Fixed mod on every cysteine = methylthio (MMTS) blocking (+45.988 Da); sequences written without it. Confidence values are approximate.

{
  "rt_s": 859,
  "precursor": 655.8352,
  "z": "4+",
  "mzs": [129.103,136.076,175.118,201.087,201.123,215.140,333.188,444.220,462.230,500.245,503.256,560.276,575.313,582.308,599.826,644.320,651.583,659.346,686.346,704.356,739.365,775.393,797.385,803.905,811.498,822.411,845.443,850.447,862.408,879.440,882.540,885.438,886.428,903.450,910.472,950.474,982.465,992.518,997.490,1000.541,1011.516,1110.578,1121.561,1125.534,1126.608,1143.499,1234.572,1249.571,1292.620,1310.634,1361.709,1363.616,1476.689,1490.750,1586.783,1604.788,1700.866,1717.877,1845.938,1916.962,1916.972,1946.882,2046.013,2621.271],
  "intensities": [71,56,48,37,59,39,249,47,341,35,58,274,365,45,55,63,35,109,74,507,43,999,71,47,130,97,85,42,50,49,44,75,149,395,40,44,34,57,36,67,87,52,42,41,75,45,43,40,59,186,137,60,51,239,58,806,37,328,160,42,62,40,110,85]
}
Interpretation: KLESGEVTRPTYENLQAELEGTR
Chance of being right: 0.99
Mods: none
Chemical formula: C111H182N32O41
Calculated mass: 2619.3140 Da
Mass error: -0.9 ppm
Bonds covered: 13 of 22
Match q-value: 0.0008
Order not fixed by the main ion series: K1-E6, V7-R9, P10-T11, G21-T22
Peak annotations:
imm(Y)	136.076
y1	175.118
internal AE	201.087
internal VT	201.123
y3	333.188
y4-H2O	444.220
y4	462.230
y5	575.313
b11 2+	599.826
b6	644.320
precursor-NH3 4+	651.583
y6-H2O	686.346
y6	704.356
y7	775.393
y8-H2O	885.438
y8-NH3	886.428
y8	903.450
b17-NH3 2+	950.474
b9	1000.541
b12	1361.709
b13	1490.750
b14-H2O	1586.783
b14	1604.788
b15-NH3	1700.866
b15	1717.877
b16	1845.938
b17	1916.972
b18	2046.013

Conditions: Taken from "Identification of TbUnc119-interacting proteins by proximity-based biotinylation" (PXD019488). The sample material stems from Trypanosoma brucei. The study seeks binding partners of the cargo carrier protein Unc119 in Trypanosoma brucei, to test for a lipidated intraflagellar transport pathway. BioID2 biotin ligase was fused to the N- or C-terminus of TbUnc119 and expressed from a cumate-inducible system in procyclic cells. Biotinylated proteins were affinity-purified and identified by LC-MS/MS with emPAI scoring. Sample conditions: strain: procyclic form; material: cells; genotype: N-terminal BioID2 fusion of TbUnc119 (3HA-BioID2-TbUnc119), cumate-inducible; treatment: proximity biotinylation bait: TbUnc119; extract: streptavidin affinity-purified biotinylated proteins, on-bead trypsin digest. The protease used was trypsin. Recorded on TripleTOF 5600.